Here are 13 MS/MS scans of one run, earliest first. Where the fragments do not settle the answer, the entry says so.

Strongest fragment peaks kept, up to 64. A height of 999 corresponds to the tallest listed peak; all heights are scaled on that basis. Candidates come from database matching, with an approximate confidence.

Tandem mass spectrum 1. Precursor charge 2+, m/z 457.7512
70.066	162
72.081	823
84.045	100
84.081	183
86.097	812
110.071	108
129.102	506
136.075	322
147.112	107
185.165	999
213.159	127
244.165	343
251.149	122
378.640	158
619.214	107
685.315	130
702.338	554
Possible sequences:
* VIENSQPK, 0.90
Protein's organism: Saccharomyces cerevisiae; Residues the ladder does not order: V1-I2, E3-Q6
Ions assigned:
70.066	162	immonium P
72.081	823	immonium V
84.045	100	immonium E-H2O
84.081	183	immonium K-NH3
86.097	812	immonium L/I
110.071	108	?
129.102	506	y1-H2O+
136.075	322	?
147.112	107	y1+
185.165	999	a2+
213.159	127	b2+
244.165	343	y2+
251.149	122	?
378.640	158	?
619.214	107	?
685.315	130	y6-NH3+
702.338	554	y6+

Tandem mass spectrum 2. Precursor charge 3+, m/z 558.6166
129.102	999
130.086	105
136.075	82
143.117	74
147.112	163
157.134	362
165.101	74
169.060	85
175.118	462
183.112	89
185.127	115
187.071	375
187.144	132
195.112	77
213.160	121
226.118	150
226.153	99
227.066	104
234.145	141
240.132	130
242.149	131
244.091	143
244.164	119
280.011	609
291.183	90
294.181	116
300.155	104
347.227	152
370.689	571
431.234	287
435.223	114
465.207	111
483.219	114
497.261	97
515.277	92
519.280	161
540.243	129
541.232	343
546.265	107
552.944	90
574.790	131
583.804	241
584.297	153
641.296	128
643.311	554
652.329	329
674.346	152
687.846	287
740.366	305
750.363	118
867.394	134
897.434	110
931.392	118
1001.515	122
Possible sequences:
* EGIAHETPEEIHRR, 0.99
Protein's organism: Saccharomyces cerevisiae; Residues the ladder does not order: E1-G2, T7-E10, I11-R13
Ions assigned:
129.102	999	?
130.086	105	?
136.075	82	?
143.117	74	?
147.112	163	?
157.134	362	?
165.101	74	?
169.060	85	b2-H2O+
175.118	462	y1+
183.112	89	?
185.127	115	?
187.071	375	b2+
187.144	132	?
195.112	77	?
213.160	121	?
226.118	150	?
226.153	99	?
227.066	104	?
234.145	141	?
240.132	130	?
242.149	131	int(GIA)
244.091	143	?
244.164	119	?
280.011	609	?
291.183	90	y4++
294.181	116	?
300.155	104	b3+
347.227	152	?
370.689	571	?
431.234	287	?
435.223	114	?
465.207	111	int(HETP)
483.219	114	?
497.261	97	?
515.277	92	?
519.280	161	y8++
540.243	129	?
541.232	343	?
546.265	107	?
552.944	90	prec-NH3+++
574.790	131	y9-H2O++
583.804	241	y9++
584.297	153	?
641.296	128	?
643.311	554	?
652.329	329	y10++
674.346	152	?
687.846	287	y11++
740.366	305	?
750.363	118	b13++
867.394	134	?
897.434	110	?
931.392	118	?
1001.515	122	?

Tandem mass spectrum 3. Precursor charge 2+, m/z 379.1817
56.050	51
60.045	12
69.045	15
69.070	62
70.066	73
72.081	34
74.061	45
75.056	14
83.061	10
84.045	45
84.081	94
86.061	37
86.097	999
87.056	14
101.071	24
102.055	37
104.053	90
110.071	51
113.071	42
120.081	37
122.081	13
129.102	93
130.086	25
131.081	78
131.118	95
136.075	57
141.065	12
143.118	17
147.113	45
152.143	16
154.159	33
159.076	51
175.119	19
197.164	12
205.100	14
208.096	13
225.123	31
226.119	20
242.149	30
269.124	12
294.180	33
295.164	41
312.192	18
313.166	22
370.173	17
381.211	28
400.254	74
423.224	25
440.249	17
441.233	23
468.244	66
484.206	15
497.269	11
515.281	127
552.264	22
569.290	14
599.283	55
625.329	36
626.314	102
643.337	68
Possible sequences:
* GTMSSFK, 0.99
Protein's organism: Saccharomyces cerevisiae; Residues the ladder does not order: G1-T2
Ions assigned:
56.050	51	?
60.045	12	immonium S
69.045	15	?
69.070	62	?
70.066	73	?
72.081	34	?
74.061	45	immonium T
75.056	14	?
83.061	10	?
84.045	45	?
84.081	94	immonium K-NH3
86.061	37	?
86.097	999	?
87.056	14	?
101.071	24	?
102.055	37	?
104.053	90	immonium M
110.071	51	?
113.071	42	?
120.081	37	immonium F
122.081	13	?
129.102	93	y1-H2O+
130.086	25	y1-NH3+
131.081	78	a2+
131.118	95	?
136.075	57	?
141.065	12	b2-H2O+
143.118	17	?
147.113	45	y1+
152.143	16	?
154.159	33	?
159.076	51	b2+
175.119	19	?
197.164	12	?
205.100	14	?
208.096	13	?
225.123	31	?
226.119	20	?
242.149	30	?
269.124	12	?
294.180	33	y2+
295.164	41	?
312.192	18	?
313.166	22	?
370.173	17	prec-H2O++
381.211	28	y3+
400.254	74	?
423.224	25	?
440.249	17	?
441.233	23	?
468.244	66	y4+
484.206	15	?
497.269	11	?
515.281	127	?
552.264	22	?
569.290	14	?
599.283	55	y5+
625.329	36	?
626.314	102	?
643.337	68	?

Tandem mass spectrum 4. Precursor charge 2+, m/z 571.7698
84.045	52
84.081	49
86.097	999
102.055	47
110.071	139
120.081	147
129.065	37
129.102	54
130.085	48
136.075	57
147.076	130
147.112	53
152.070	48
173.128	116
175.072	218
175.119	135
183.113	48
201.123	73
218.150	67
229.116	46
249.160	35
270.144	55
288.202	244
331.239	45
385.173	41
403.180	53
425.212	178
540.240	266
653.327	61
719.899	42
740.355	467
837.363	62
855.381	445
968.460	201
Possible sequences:
* SSLDSIDSYR, 0.99
Protein's organism: Saccharomyces cerevisiae; Residues the ladder does not order: S8-Y9
Ions assigned:
84.045	52	?
84.081	49	?
86.097	999	immonium L/I
102.055	47	?
110.071	139	?
120.081	147	?
129.065	37	?
129.102	54	?
130.085	48	?
136.075	57	immonium Y
147.076	130	a2+
147.112	53	?
152.070	48	?
173.128	116	int(SL-CO)
175.072	218	b2+
175.119	135	y1+
183.113	48	int(SL-H2O)
201.123	73	int(SL)
218.150	67	?
229.116	46	int(LD)
249.160	35	?
270.144	55	b3-H2O+
288.202	244	?
331.239	45	?
385.173	41	b4-H2O+
403.180	53	b4+
425.212	178	y3+
540.240	266	y4+
653.327	61	y5+
719.899	42	?
740.355	467	y6+
837.363	62	y7-H2O+
855.381	445	y7+
968.460	201	y8+

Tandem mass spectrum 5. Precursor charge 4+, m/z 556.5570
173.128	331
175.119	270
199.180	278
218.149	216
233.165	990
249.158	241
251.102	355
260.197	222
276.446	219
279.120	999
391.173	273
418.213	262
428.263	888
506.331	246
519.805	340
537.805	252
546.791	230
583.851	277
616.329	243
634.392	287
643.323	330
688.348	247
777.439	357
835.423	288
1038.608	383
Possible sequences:
* SNTNADEIVIKPVTNAKPVGR, 0.60
* none of these, 0.40
Ions assigned:
173.128	331	?
175.119	270	y1+
199.180	278	?
218.149	216	?
233.165	990	?
249.158	241	?
251.102	355	?
260.197	222	?
276.446	219	?
279.120	999	?
391.173	273	?
418.213	262	?
428.263	888	y4+
506.331	246	?
519.805	340	y10++
537.805	252	?
546.791	230	?
583.851	277	y11++
616.329	243	?
634.392	287	?
643.323	330	?
688.348	247	?
777.439	357	?
835.423	288	?
1038.608	383	y10+

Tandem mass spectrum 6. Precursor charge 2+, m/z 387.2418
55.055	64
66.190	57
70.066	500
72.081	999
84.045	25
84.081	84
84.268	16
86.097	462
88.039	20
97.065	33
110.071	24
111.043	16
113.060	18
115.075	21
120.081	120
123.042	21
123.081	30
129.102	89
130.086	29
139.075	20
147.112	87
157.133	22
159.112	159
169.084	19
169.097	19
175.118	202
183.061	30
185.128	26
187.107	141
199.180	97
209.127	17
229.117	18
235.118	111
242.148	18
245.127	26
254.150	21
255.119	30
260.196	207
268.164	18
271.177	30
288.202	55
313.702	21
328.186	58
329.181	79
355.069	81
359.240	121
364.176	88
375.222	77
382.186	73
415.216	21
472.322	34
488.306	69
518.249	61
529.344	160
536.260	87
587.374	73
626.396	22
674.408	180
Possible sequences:
* VSVLDLK, 0.99
Protein's organism: Saccharomyces cerevisiae; Residues the ladder does not order: none
Ions assigned:
55.055	64	?
66.190	57	?
70.066	500	?
72.081	999	immonium V
84.045	25	?
84.081	84	immonium K-NH3
84.268	16	?
86.097	462	immonium L/I
88.039	20	immonium D
97.065	33	?
110.071	24	?
111.043	16	?
113.060	18	?
115.075	21	?
120.081	120	?
123.042	21	?
123.081	30	?
129.102	89	y1-H2O+
130.086	29	y1-NH3+
139.075	20	?
147.112	87	y1+
157.133	22	?
159.112	159	a2+
169.084	19	?
169.097	19	b2-H2O+
175.118	202	?
183.061	30	?
185.128	26	?
187.107	141	b2+
199.180	97	?
209.127	17	?
229.117	18	int(LD)
235.118	111	?
242.148	18	?
245.127	26	?
254.150	21	?
255.119	30	?
260.196	207	y2+
268.164	18	b3-H2O+
271.177	30	?
288.202	55	?
313.702	21	?
328.186	58	int(VLD)
329.181	79	?
355.069	81	?
359.240	121	?
364.176	88	?
375.222	77	y3+
382.186	73	?
415.216	21	int(SVLD)
472.322	34	?
488.306	69	y4+
518.249	61	?
529.344	160	?
536.260	87	?
587.374	73	y5+
626.396	22	?
674.408	180	y6+

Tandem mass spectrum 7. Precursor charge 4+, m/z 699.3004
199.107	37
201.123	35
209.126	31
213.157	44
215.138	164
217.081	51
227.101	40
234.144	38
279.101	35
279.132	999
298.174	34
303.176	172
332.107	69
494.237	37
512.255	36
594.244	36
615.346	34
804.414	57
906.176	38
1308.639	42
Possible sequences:
* TDDYVPEYTETANEHDLGYYDQR, 0.60
* none of these, 0.40
Ions assigned:
199.107	37	?
201.123	35	?
209.126	31	?
213.157	44	?
215.138	164	?
217.081	51	b2+
227.101	40	?
234.144	38	?
279.101	35	?
279.132	999	?
298.174	34	?
303.176	172	y2+
332.107	69	b3+
494.237	37	?
512.255	36	?
594.244	36	b5+
615.346	34	?
804.414	57	?
906.176	38	?
1308.639	42	?

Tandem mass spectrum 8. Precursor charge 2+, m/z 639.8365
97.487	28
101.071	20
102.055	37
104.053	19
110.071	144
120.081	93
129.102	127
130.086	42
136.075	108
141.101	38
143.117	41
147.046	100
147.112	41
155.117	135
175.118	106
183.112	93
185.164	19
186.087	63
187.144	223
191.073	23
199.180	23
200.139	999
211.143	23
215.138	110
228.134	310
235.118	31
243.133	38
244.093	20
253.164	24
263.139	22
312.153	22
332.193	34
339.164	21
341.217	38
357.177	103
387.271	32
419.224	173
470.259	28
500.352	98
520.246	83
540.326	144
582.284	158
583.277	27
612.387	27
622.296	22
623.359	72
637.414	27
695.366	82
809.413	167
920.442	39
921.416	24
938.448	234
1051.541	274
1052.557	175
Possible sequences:
* NIIENLYSNAK, 0.99
Protein's organism: Saccharomyces cerevisiae; Residues the ladder does not order: N1-I2, N9-A10
Ions assigned:
97.487	28	?
101.071	20	?
102.055	37	immonium E
104.053	19	?
110.071	144	?
120.081	93	?
129.102	127	y1-H2O+
130.086	42	y1-NH3+
136.075	108	immonium Y
141.101	38	?
143.117	41	?
147.046	100	?
147.112	41	y1+
155.117	135	?
175.118	106	?
183.112	93	?
185.164	19	?
186.087	63	int(NA)
187.144	223	?
191.073	23	?
199.180	23	?
200.139	999	a2+
211.143	23	?
215.138	110	int(IE-CO)
228.134	310	b2+
235.118	31	?
243.133	38	int(IE)
244.093	20	int(EN)
253.164	24	?
263.139	22	?
312.153	22	?
332.193	34	y3+
339.164	21	int(IEN-H2O)
341.217	38	b3+
357.177	103	int(IEN)
387.271	32	?
419.224	173	y4+
470.259	28	b4+
500.352	98	?
520.246	83	?
540.326	144	?
582.284	158	y5+
583.277	27	?
612.387	27	?
622.296	22	?
623.359	72	?
637.414	27	?
695.366	82	y6+
809.413	167	y7+
920.442	39	y8-H2O+
921.416	24	?
938.448	234	y8+
1051.541	274	y9+
1052.557	175	?

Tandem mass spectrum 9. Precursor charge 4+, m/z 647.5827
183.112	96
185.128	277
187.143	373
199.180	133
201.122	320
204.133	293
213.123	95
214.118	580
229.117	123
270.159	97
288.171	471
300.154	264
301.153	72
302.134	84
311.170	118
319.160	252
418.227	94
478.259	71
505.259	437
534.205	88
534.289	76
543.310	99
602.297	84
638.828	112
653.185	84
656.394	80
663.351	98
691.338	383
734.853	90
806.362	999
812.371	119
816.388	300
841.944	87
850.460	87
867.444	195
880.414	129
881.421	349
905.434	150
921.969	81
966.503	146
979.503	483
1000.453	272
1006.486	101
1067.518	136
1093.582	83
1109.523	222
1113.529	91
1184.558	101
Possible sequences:
* KLSVDLPGHKDEVYTVDWSVDGK, 0.90
Protein's organism: Saccharomyces cerevisiae; Residues the ladder does not order: K1-D5, P7-Y14, G22-K23
Ions assigned:
183.112	96	?
185.128	277	?
187.143	373	?
199.180	133	?
201.122	320	?
204.133	293	y2+
213.123	95	?
214.118	580	?
229.117	123	?
270.159	97	?
288.171	471	?
300.154	264	?
301.153	72	y3-H2O+
302.134	84	y3-NH3+
311.170	118	?
319.160	252	y3+
418.227	94	y4+
478.259	71	?
505.259	437	y5+
534.205	88	?
534.289	76	?
543.310	99	b5+
602.297	84	?
638.828	112	?
653.185	84	?
656.394	80	b6+
663.351	98	?
691.338	383	y6+
734.853	90	?
806.362	999	y7+
812.371	119	y14-NH3++
816.388	300	?
841.944	87	b15++
850.460	87	?
867.444	195	?
880.414	129	y15-H2O++
881.421	349	?
905.434	150	y8+
921.969	81	?
966.503	146	?
979.503	483	?
1000.453	272	?
1006.486	101	y9+
1067.518	136	?
1093.582	83	?
1109.523	222	?
1113.529	91	?
1184.558	101	?

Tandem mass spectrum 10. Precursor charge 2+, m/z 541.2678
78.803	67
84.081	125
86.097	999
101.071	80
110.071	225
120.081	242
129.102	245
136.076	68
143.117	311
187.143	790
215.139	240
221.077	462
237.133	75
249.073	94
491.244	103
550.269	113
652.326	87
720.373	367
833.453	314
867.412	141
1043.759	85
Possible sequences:
* C[Methylthio]VLGLFNNR, 0.90
Protein's organism: Saccharomyces cerevisiae; Residues the ladder does not order: C1-V2, G4-L5, F6-R9
Ions assigned:
78.803	67	?
84.081	125	?
86.097	999	immonium L/I
101.071	80	?
110.071	225	?
120.081	242	immonium F
129.102	245	?
136.076	68	?
143.117	311	?
187.143	790	?
215.139	240	?
221.077	462	a2+
237.133	75	?
249.073	94	b2+
491.244	103	?
550.269	113	y4+
652.326	87	?
720.373	367	y6+
833.453	314	y7+
867.412	141	?
1043.759	85	?

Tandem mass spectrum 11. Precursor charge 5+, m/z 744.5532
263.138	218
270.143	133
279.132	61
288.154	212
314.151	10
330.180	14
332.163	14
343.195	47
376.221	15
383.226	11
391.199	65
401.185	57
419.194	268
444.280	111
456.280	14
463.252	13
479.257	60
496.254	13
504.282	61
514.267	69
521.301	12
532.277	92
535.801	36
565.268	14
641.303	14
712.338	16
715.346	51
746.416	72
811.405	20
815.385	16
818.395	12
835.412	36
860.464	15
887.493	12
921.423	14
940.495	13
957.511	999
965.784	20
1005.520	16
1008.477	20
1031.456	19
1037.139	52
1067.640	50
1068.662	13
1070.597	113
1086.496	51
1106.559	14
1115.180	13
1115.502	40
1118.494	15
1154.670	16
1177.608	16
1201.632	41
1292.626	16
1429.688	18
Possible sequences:
* YVLSFSEDQIRGEDASYETVHDATGINC[Methylthio]KPLSK, 0.90
Protein's organism: Saccharomyces cerevisiae; Residues the ladder does not order: Y1-V2, S6-S16, Y17-V20, G25-I26, N27-K29, P30-K33
Ions assigned:
263.138	218	b2+
270.143	133	?
279.132	61	?
288.154	212	?
314.151	10	?
330.180	14	?
332.163	14	?
343.195	47	?
376.221	15	b3+
383.226	11	?
391.199	65	?
401.185	57	?
419.194	268	?
444.280	111	y4+
456.280	14	?
463.252	13	b4+
479.257	60	?
496.254	13	?
504.282	61	?
514.267	69	?
521.301	12	?
532.277	92	?
535.801	36	?
565.268	14	?
641.303	14	y17+++
712.338	16	?
715.346	51	y13++
746.416	72	?
811.405	20	?
815.385	16	?
818.395	12	y7-NH3+
835.412	36	y7+
860.464	15	?
887.493	12	?
921.423	14	?
940.495	13	?
957.511	999	?
965.784	20	?
1005.520	16	y9+
1008.477	20	?
1031.456	19	?
1037.139	52	y28+++
1067.640	50	?
1068.662	13	?
1070.597	113	?
1086.496	51	?
1106.559	14	y10+
1115.180	13	y30+++
1115.502	40	?
1118.494	15	?
1154.670	16	?
1177.608	16	y11+
1201.632	41	?
1292.626	16	y12+
1429.688	18	y13+
Probable co-eluting peptide: SSLMIPNPQQFVK/2 at m/z 744.90, with b3+ 288.15, b4+ 419.19, b5+ 532.28, y6+ 746.42, y7+ 860.46, y8+ 957.51, y9+ 1070.60, y10+ 1201.63

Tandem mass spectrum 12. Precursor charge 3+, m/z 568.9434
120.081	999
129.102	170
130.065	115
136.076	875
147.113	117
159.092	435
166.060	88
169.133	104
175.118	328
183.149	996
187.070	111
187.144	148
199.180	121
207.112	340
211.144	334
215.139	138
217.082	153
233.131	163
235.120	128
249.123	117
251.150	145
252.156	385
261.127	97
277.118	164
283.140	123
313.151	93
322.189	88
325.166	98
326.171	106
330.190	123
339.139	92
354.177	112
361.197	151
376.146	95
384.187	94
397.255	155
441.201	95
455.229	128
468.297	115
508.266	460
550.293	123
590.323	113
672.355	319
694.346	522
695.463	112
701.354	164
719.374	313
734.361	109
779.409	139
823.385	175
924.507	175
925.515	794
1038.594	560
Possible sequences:
* HPLLEEYEWFWR, 0.99
Protein's organism: Saccharomyces cerevisiae; Residues the ladder does not order: H1-P2, L3-E5
Ions assigned:
120.081	999	immonium F
129.102	170	?
130.065	115	?
136.076	875	immonium Y
147.113	117	?
159.092	435	immonium W
166.060	88	?
169.133	104	?
175.118	328	y1+
183.149	996	?
187.070	111	?
187.144	148	?
199.180	121	?
207.112	340	?
211.144	334	?
215.139	138	?
217.082	153	?
233.131	163	?
235.120	128	b2+
249.123	117	?
251.150	145	?
252.156	385	?
261.127	97	?
277.118	164	?
283.140	123	?
313.151	93	?
322.189	88	?
325.166	98	?
326.171	106	?
330.190	123	b3-H2O+
339.139	92	?
354.177	112	?
361.197	151	y2+
376.146	95	?
384.187	94	?
397.255	155	?
441.201	95	?
455.229	128	?
468.297	115	?
508.266	460	y3+
550.293	123	?
590.323	113	b5+
672.355	319	?
694.346	522	y4+
695.463	112	?
701.354	164	b6-H2O+
719.374	313	b6+
734.361	109	?
779.409	139	?
823.385	175	y5+
924.507	175	?
925.515	794	?
1038.594	560	?

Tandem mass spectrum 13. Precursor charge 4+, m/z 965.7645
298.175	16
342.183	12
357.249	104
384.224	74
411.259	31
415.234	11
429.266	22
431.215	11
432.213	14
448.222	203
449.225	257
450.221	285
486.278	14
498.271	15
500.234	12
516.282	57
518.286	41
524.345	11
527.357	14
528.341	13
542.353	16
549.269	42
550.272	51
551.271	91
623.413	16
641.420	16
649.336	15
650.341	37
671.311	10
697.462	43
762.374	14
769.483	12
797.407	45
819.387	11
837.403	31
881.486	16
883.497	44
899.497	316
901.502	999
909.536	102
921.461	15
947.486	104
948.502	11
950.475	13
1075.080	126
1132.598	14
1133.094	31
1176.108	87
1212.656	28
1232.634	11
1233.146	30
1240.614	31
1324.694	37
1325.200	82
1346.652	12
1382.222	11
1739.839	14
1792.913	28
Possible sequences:
* LLTTLVQNQSNPSISDPTTLLEAERNDPDGLGLPLK, 0.90
Protein's organism: Saccharomyces cerevisiae; Residues the ladder does not order: L1-T4, N8-Q9, P12-S13, P17-D27, P28-D29, G30-L31, G32-L33, P34-K36
Ions assigned:
298.175	16	?
342.183	12	?
357.249	104	y3+
384.224	74	?
411.259	31	b4-H2O+
415.234	11	?
429.266	22	b4+
431.215	11	?
432.213	14	?
448.222	203	?
449.225	257	?
450.221	285	?
486.278	14	?
498.271	15	?
500.234	12	?
516.282	57	?
518.286	41	?
524.345	11	b5-H2O+
527.357	14	y5+
528.341	13	?
542.353	16	b5+
549.269	42	?
550.272	51	?
551.271	91	?
623.413	16	b6-H2O+
641.420	16	b6+
649.336	15	?
650.341	37	?
671.311	10	?
697.462	43	y7+
762.374	14	?
769.483	12	b7+
797.407	45	?
819.387	11	?
837.403	31	?
881.486	16	?
883.497	44	?
899.497	316	?
901.502	999	?
909.536	102	y9+
921.461	15	y26+++
947.486	104	?
948.502	11	?
950.475	13	y27+++
1075.080	126	y20++
1132.598	14	y21++
1133.094	31	y21++ 13C
1176.108	87	y22++
1212.656	28	b11+
1232.634	11	y23++
1233.146	30	y23++ 13C
1240.614	31	?
1324.694	37	y25++
1325.200	82	y25++ 13C
1346.652	12	?
1382.222	11	?
1739.839	14	?
1792.913	28	?

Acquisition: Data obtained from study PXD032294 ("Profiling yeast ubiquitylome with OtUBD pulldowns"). Source species: Saccharomyces cerevisiae. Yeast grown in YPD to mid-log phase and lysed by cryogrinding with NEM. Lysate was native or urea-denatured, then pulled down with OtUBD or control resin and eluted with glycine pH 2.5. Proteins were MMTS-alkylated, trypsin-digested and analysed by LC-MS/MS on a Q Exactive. Recorded for this sample: material: whole cell lysate, affinity pulldown eluate; medium: YPD; time: mid-exponential phase. The peptides come from proteins digested with trypsin. Instrument = Q Exactive.